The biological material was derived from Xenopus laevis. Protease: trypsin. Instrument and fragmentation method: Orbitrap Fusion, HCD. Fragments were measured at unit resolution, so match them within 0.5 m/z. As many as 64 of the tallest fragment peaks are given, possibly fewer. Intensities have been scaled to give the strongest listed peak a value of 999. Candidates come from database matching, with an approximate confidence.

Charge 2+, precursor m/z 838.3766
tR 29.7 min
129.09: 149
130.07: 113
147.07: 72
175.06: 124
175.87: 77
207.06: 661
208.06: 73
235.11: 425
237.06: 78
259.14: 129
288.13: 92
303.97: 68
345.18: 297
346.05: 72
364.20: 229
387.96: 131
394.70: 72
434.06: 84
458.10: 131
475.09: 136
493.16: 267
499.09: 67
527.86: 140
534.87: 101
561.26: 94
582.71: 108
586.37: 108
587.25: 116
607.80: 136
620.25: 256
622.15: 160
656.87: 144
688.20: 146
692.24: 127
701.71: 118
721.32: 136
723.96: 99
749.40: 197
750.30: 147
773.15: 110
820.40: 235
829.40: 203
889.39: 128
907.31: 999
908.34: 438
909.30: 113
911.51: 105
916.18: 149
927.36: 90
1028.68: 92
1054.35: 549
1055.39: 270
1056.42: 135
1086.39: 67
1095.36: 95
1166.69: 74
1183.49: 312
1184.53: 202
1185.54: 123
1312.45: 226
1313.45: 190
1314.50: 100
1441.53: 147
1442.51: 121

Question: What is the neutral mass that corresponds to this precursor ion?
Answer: (m/z − 1.00728) × 2 = 1674.739 Da.

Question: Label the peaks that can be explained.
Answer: y1 +R (175.06), y2 +E (303.97), y5 +STK (620.25), y6 +E (749.40), y8 +GT (907.31), y9 +F (1054.35), y9++ (527.86), y10 +E (1183.49), y11 +E (1312.45), y11++ (656.87), y12 +E (1441.53), y12++ (721.32), b2 +SF (235.11), b3 +E (364.20), b4 +E (493.16), b5 +E (622.15), b8 +FGT (927.36), y8-H2O (889.39), y10-NH3 (1166.69), b4-H2O (475.09), a2 (207.06), prec-H2O++ (829.40), y8 M+1 (908.34), y9 M+1 (1055.39), y10 M+1 (1184.53), y11 M+1 (1313.45), y12 M+1 (1442.51)

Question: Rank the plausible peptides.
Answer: SFEEEFGTESTKER
Confidence: 99%